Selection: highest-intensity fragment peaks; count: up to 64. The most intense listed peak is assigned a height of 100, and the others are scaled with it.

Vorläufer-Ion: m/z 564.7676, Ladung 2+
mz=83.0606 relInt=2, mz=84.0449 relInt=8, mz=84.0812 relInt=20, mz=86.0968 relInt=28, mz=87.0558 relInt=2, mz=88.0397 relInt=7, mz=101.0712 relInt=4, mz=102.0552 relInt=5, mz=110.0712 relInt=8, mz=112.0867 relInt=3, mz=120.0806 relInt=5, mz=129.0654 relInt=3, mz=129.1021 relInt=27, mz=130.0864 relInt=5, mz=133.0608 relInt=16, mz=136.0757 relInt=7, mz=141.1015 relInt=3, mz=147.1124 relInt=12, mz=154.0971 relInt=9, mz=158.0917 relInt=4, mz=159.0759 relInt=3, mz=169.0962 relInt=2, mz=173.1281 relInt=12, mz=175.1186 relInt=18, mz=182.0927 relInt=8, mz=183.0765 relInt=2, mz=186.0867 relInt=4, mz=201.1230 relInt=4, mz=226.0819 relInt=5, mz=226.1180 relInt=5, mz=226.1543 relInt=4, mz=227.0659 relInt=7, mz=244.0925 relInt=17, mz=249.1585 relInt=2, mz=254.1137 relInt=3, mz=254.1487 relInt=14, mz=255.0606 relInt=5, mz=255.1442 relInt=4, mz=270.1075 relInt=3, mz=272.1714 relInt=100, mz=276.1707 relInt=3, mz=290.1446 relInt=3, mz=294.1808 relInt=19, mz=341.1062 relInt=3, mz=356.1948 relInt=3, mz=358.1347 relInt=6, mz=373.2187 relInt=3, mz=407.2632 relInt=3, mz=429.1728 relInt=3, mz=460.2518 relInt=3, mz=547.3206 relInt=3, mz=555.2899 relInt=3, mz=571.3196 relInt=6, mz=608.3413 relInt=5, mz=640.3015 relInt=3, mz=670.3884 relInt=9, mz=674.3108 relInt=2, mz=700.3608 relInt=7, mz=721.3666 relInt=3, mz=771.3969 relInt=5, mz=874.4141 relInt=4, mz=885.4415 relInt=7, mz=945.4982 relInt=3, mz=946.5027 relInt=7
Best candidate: DQNAEALDPR 99%
PTMs: none
Chemical formula: C45H73N15O19
Calculated monoisotopic mass: 1127.5207 Da
Mass error: -0.1 ppm
Bond coverage: 6 of 9
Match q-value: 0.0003
Source protein: Ankyrin repeat domain-containing protein 13A (Ankrd13a, Q80UP5)
Measured neutral mass: 1127.521 Da
Order not shown by the fragments: D1-Q2, A6-D8
Peak assignments:
272.1714: y(2)
86.0968: L/I immonium
175.1186: y(1)
244.0925: b(2)
84.0449: E-H2O immonium
885.4415: y(8)
227.0659: b(2)-NH3
88.0397: a(1)
700.3608: y(6)
358.1347: b(3)
571.3196: y(5)
102.0552: E immonium
226.0819: b(2)-H2O
771.3969: y(7)
101.0712: Q immonium
255.1442: y(2)-NH3
158.0917: y(1)-NH3
186.0867: int(NA)
341.1062: b(3)-NH3
112.0867: R-NH3 immonium
429.1728: b(4)
87.0558: N immonium

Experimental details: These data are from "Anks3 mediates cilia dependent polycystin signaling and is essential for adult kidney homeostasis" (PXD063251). Organism(s): Mus musculus. The study asks how Anks3 mediates cilia-dependent polycystin signaling in the kidney. Anks3 was immunoprecipitated from primary kidney cell cultures of an inducible Pkd1 conditional mouse line, with (Pkd1 knockout) or without (wild type) in vitro doxycycline induction, three mice each. The Anks3 interactors and phosphorylation changes were compared by label-free proteomics. Experimental condition: strain: Pkd1 flox/flox; Pax8rtTA; TetOCre; material: primary kidney cell culture; extract: anti-Anks3 immunoprecipitate, 75 kDa gel band. Proteins were digested with trypsin. Mass spectrometer used: Q Exactive Plus.